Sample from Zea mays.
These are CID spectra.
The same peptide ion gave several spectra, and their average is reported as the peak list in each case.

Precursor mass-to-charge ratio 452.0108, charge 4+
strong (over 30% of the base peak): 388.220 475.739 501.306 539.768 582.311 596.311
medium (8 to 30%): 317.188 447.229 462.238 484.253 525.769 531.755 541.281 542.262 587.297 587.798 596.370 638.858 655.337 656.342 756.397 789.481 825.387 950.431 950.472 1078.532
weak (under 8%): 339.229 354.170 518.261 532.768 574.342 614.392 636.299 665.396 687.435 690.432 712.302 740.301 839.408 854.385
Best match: KPIASVC[Carbamidomethyl]HGQLILAAAR (99%)
Modified residues: carbamidomethylation on C7
Elemental formula: C79H137N25O21S
Explained intensity: 62%
Labelled peaks: 317.188 y3, 339.229 b3, 388.220 y4, 447.229 b8²⁺, 475.739 b9²⁺, 501.306 y5, 539.768 b10²⁺, 587.297 b11-H2O²⁺, 587.798 b11-NH3²⁺, 596.311 b11²⁺, 596.370 b6, 614.392 y6, 756.397 b7, 950.472 b9, 1078.532 b10